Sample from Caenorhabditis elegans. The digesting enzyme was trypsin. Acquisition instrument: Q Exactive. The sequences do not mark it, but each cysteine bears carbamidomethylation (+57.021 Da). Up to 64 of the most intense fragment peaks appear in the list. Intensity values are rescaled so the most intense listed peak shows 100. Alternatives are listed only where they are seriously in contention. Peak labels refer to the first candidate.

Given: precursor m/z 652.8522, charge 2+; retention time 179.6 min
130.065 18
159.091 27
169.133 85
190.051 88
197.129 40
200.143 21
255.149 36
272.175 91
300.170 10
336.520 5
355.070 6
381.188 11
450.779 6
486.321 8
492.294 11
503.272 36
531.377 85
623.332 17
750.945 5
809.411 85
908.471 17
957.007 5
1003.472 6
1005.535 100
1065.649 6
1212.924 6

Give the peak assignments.
y(4)+ at 492.294; y(5)+ at 623.332; y(6)+ at 809.411; y(7)+ at 908.471; y(8)+ at 1005.535; y(8)++ at 503.272; b(2)+ at 300.170; a(2)+ at 272.175; int. PV-CO at 169.133; int. PV at 197.129; imm W at 159.091

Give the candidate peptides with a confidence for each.
WLPVWMGFLR (confidence 99%)

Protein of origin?
Peroxiredoxin-like 2A (CELE_R53.5, Q22020), residues 143 to 152.